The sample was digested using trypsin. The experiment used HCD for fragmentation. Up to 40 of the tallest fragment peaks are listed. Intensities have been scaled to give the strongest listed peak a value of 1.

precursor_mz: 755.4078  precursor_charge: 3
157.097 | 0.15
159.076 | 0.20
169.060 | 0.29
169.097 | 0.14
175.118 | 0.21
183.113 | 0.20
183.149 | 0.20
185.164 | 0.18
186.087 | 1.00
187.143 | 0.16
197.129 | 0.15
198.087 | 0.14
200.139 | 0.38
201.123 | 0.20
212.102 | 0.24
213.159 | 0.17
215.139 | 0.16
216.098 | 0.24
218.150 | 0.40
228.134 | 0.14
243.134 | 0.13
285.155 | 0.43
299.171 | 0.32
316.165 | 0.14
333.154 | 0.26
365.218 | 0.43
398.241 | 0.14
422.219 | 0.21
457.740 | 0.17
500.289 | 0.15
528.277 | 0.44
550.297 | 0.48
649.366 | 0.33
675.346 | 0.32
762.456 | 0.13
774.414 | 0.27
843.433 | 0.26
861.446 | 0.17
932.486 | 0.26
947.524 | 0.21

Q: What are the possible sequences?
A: KGENVFVSAASGAVGQLVGQFAK
Confidence: 99%

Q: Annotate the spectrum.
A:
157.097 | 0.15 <VG internal>
159.076 | 0.20 <SA internal>
169.060 | 0.29 <none>
169.097 | 0.14 <b2-NH3>
175.118 | 0.21 <none>
183.113 | 0.20 <y3(2+)>
183.149 | 0.20 <none>
185.164 | 0.18 <LV-CO internal>
186.087 | 1.00 <GQ internal>
187.143 | 0.16 <none>
197.129 | 0.15 <none>
198.087 | 0.14 <ASG-H2O internal>
200.139 | 0.38 <y2-H2O>
201.123 | 0.20 <y2-NH3>
212.102 | 0.24 <none>
213.159 | 0.17 <LV internal>
215.139 | 0.16 <none>
216.098 | 0.24 <ASG internal>
218.150 | 0.40 <y2>
228.134 | 0.14 <GAV internal>
243.134 | 0.13 <none>
285.155 | 0.43 <VGQ internal>
299.171 | 0.32 <GQL internal>
316.165 | 0.14 <none>
333.154 | 0.26 <GQF internal>
365.218 | 0.43 <y3>
398.241 | 0.14 <VGQL internal>
422.219 | 0.21 <b8-H2O(2+)>
457.740 | 0.17 <b9-H2O(2+)>
500.289 | 0.15 <none>
528.277 | 0.44 <b5>
550.297 | 0.48 <y5>
649.366 | 0.33 <y6>
675.346 | 0.32 <b6>
762.456 | 0.13 <y7>
774.414 | 0.27 <b7>
843.433 | 0.26 <b8-H2O>
861.446 | 0.17 <b8>
932.486 | 0.26 <b9>
947.524 | 0.21 <y9>

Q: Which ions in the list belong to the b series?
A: b5, b6, b7, b8 and b9.

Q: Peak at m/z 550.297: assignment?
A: That's y5 at m/z 550.297, in other words the last 5 residues (GQFAK), charge 1+.